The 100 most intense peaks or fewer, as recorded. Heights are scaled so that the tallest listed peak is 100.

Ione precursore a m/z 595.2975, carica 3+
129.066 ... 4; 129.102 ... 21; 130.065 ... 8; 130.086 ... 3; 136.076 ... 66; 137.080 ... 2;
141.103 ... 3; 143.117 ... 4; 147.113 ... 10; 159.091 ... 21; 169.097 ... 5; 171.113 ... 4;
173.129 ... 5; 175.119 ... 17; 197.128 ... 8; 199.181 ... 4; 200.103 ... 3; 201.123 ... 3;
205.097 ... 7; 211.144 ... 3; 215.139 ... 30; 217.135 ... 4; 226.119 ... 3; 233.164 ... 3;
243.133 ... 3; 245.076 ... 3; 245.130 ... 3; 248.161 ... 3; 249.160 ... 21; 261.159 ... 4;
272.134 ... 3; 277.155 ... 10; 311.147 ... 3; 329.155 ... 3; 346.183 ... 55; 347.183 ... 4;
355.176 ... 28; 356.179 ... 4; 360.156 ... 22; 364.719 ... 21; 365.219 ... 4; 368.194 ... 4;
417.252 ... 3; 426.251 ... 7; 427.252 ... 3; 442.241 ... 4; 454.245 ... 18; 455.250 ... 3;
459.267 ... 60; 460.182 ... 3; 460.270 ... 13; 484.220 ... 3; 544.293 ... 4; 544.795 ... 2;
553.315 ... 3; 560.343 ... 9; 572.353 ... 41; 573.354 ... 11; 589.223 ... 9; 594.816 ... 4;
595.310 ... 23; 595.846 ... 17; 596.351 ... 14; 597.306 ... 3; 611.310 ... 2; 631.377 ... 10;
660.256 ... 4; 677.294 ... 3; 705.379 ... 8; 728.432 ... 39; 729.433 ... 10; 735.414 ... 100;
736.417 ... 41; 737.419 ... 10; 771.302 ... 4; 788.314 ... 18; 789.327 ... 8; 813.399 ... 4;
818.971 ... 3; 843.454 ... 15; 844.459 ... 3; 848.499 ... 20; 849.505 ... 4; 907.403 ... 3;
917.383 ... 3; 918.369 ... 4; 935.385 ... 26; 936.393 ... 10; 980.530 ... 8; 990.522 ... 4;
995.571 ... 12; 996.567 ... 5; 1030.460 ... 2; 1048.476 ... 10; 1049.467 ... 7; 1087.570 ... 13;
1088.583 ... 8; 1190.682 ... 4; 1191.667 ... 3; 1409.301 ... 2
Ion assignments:
175.119  y1
346.183  y3
459.267  y4
572.353  y5
735.414  y6
848.499  y7
995.571  y8
460.182  b4
589.223  b5
660.256  b6
788.314  b7
935.385  b8
1048.476  b9
272.134  y2-NH3
329.155  y3-NH3
442.241  y4-NH3
771.302  b7-NH3
917.383  b8-H2O
918.369  b8-NH3
1030.460  b9-H2O
143.117  internal-LG-CO
171.113  internal-LG
200.103  internal-AQ
233.164  internal-FI-CO
245.076  internal-DE
249.160  internal-IY-CO
261.159  internal-FI
277.155  internal-IY
136.076  Imm-Y
159.091  Imm-W
137.080  Imm-Y M+1
347.183  y3 M+1
460.270  y4 M+1
573.354  y5 M+1
736.417  y6 M+1
737.419  y6 M+2
849.505  y7 M+1
936.393  b8 M+1
996.567  y8 M+1
Peptide matches:
- WGTDEAQFIYILGNR as its M+1 isotope (0.90)
Modified residues: none
Elemental formula: C82H119N21O24
Explained intensity: 57%
Bonds covered: 10 of 14
Neutral mass: 1782.871 Da (M+1 peak)
Order taken from the database: W1-D4, G13-N14

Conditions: Organism of origin: Homo sapiens. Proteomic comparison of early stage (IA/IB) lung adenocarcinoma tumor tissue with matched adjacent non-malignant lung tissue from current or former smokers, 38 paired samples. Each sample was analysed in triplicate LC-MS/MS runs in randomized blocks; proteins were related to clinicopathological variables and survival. Recorded for this sample: material: lung tissue; clinical group: lung adenocarcinoma tumor; method: nanoLC-MS/MS, Q Exactive Plus, data-dependent, label-free. Digested with trypsin. Fragmentation method: HCD.